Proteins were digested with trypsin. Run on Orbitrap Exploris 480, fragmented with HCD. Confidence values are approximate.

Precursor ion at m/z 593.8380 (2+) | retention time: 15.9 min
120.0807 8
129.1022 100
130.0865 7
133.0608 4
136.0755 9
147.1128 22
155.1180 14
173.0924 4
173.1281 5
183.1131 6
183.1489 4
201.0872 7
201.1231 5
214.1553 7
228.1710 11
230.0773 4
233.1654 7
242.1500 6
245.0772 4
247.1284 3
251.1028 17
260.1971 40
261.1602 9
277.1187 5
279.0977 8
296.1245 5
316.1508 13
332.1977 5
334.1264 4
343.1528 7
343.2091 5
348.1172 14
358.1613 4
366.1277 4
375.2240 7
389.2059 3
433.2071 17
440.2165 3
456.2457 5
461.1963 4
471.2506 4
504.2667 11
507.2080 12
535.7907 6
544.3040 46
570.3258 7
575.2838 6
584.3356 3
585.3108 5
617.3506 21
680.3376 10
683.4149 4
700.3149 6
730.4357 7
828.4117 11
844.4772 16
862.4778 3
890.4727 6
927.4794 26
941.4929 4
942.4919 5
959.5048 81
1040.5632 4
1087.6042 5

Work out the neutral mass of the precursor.
Result 1185.661 Da; calc: (m/z − 1.00728) × 2.

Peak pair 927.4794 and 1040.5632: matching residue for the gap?
The peaks are 113.0838 apart, matching leucine or isoleucine (L/I) with residue mass 113.0841.

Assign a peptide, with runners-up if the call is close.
{"VKDNIIEDIK": 0.99}

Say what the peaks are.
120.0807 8 n/a
129.1022 100 y1-H2O
130.0865 7 y1-NH3
133.0608 4 n/a
136.0755 9 n/a
147.1128 22 y1
155.1180 14 n/a
173.0924 4 n/a
173.1281 5 n/a
183.1131 6 n/a
183.1489 4 n/a
201.0872 7 n/a
201.1231 5 n/a
214.1553 7 n/a
228.1710 11 b2
230.0773 4 internal DN
233.1654 7 n/a
242.1500 6 n/a
245.0772 4 internal ED
247.1284 3 n/a
251.1028 17 n/a
260.1971 40 y2
261.1602 9 n/a
277.1187 5 n/a
279.0977 8 n/a
296.1245 5 n/a
316.1508 13 n/a
332.1977 5 n/a
334.1264 4 n/a
343.1528 7 n/a
343.2091 5 n/a
348.1172 14 n/a
358.1613 4 internal IED
366.1277 4 n/a
375.2240 7 y3
389.2059 3 n/a
433.2071 17 n/a
440.2165 3 b4-NH3
456.2457 5 internal DNII
461.1963 4 n/a
471.2506 4 y8-H2O++
504.2667 11 y4
507.2080 12 n/a
535.7907 6 y9-NH3++
544.3040 46 y9++
570.3258 7 b5
575.2838 6 n/a
584.3356 3 n/a
585.3108 5 n/a
617.3506 21 y5
680.3376 10 n/a
683.4149 4 b6
700.3149 6 n/a
730.4357 7 y6
828.4117 11 n/a
844.4772 16 y7
862.4778 3 n/a
890.4727 6 n/a
927.4794 26 b8
941.4929 4 y8-H2O
942.4919 5 y8-H2O M+1
959.5048 81 y8
1040.5632 4 b9
1087.6042 5 y9